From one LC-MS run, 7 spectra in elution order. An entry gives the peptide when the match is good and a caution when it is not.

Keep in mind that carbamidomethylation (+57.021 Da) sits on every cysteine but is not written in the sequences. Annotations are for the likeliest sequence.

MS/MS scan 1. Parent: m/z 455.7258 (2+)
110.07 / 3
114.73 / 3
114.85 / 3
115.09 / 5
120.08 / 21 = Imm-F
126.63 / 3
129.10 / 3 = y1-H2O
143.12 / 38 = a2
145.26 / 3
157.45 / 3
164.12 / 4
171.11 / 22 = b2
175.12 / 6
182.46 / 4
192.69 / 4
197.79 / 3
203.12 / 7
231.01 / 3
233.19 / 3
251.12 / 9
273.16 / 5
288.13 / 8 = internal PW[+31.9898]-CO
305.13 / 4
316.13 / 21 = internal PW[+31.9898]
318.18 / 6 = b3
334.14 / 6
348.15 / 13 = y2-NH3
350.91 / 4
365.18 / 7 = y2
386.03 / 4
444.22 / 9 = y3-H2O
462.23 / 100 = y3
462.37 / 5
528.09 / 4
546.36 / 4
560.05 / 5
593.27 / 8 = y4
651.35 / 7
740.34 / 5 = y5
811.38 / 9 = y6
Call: VAFMPW[+31.9898]K
Probability: 90%
Mods: dioxidation on W6
Monoisotopic mass: 909.4419 Da
Error: -5.3 ppm
Species: Flavobacterium johnsoniae
Stretches of unproven order: W6-K7

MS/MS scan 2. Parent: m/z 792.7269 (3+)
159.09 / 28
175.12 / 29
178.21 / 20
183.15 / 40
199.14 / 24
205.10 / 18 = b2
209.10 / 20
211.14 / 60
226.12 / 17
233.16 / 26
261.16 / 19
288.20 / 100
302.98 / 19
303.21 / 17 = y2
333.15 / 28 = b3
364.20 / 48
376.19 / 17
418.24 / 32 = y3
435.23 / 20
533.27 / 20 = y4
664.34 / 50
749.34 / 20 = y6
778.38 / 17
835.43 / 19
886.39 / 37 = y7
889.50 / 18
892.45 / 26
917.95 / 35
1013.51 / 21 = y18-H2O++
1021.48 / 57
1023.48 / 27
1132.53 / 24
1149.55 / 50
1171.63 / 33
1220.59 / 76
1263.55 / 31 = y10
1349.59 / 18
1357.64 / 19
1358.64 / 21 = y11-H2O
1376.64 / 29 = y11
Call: FGQPLITGSVLTFEHSEN[+0.9840]DRK
Probability: 90%
Mods: deamidation on N18
Monoisotopic mass: 2375.1757 Da
Error: -7.1 ppm
Species: Flavobacterium johnsoniae
Stretches of unproven order: F1-G2, P4-V10, T12-E14, S16-E17, R20-K21

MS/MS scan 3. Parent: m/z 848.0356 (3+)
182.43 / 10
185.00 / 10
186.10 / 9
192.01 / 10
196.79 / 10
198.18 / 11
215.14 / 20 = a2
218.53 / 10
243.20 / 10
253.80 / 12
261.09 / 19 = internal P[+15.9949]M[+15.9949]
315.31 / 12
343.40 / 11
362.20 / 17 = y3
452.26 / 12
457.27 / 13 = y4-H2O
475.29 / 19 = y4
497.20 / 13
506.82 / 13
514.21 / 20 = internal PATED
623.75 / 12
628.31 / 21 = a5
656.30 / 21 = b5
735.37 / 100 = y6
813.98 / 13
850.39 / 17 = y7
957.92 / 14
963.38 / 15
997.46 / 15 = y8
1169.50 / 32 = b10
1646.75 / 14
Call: IEEFHPATEDFNDFDP[+15.9949]M[+15.9949]LSQK
Probability: 40%

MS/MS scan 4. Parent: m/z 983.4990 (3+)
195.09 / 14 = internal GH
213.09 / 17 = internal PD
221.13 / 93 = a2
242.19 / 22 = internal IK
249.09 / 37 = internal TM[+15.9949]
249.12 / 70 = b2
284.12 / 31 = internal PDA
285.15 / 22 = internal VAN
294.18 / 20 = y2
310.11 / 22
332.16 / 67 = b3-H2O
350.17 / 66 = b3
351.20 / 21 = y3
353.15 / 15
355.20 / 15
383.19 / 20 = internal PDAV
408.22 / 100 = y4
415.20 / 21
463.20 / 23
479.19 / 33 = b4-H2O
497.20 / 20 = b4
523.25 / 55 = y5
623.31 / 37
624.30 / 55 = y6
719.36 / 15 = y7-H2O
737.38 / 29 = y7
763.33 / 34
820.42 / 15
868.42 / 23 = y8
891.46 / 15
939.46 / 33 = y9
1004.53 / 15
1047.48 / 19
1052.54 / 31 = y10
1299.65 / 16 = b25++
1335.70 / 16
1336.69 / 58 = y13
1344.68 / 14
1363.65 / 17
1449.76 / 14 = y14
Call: TFTM[+15.9949]IKPDAVANGHIGNILAMITN[+0.9840]GGFK
Probability: 95%
Mods: oxidation on M4 and deamidation on N24
Monoisotopic mass: 2947.4936 Da
Error: -6.2 ppm
Species: Flavobacterium johnsoniae
Stretches of unproven order: T1-F2, I5-H14, G16-I18, F27-K28

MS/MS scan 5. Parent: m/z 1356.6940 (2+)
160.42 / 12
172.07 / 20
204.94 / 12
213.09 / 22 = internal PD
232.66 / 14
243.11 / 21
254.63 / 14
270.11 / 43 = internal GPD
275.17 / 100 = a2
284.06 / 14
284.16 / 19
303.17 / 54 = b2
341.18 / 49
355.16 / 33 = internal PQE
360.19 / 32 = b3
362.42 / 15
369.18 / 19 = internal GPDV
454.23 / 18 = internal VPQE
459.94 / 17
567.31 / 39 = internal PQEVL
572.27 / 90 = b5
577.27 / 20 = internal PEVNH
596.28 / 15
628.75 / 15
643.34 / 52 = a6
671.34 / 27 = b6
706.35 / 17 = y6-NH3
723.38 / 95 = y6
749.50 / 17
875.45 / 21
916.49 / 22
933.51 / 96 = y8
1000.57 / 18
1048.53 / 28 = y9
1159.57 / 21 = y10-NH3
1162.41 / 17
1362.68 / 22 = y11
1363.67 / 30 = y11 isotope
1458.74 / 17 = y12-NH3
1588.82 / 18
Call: [+26.0157]-YLGPDVPQEVLLWQDPIPEVNHK
Probability: 40%

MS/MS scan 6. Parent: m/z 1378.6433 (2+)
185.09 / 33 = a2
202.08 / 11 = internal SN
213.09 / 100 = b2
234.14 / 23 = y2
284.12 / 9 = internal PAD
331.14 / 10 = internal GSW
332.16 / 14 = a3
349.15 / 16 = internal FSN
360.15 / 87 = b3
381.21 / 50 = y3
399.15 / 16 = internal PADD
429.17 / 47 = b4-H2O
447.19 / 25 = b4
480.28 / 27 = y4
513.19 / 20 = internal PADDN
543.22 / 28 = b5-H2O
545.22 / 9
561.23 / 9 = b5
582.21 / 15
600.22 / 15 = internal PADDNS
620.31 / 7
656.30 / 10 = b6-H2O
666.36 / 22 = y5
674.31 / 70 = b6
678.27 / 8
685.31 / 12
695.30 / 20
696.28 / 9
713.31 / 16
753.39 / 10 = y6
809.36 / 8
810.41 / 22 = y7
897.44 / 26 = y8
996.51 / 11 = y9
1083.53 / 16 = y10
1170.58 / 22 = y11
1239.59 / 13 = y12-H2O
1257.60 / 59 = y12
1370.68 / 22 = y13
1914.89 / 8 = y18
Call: [+26.0157]-DAFSNLPADDNSLISSSVSGSWVFSK
Probability: 90%
Mods: an acetaldehyde adduct on the N-terminus
Monoisotopic mass: 2755.2977 Da
Error: -9.3 ppm
Species: Flavobacterium johnsoniae
Stretches of unproven order: D1-A2, P7-A8, D9-L13, S25-K26

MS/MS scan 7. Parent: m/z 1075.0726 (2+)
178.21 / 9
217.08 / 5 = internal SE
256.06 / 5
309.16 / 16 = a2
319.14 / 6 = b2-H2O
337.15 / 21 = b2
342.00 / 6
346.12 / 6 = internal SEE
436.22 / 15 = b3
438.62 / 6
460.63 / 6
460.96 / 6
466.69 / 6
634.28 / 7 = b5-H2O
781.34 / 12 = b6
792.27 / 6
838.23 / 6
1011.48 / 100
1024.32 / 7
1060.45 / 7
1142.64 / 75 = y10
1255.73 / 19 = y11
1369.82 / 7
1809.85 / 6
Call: [+42.0106]-FFVSEEILPQTLSVLQTR
Probability: 40%

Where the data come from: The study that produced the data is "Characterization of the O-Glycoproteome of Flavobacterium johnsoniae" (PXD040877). This sample is of Flavobacterium johnsoniae UW101 origin. Recorded for this sample: strain: UW101; material: soluble fraction; extract: SDS-PAGE gel bands, trypsin digest. Enzymatic digestion was performed using trypsin. Acquisition instrument: Orbitrap Fusion Lumos.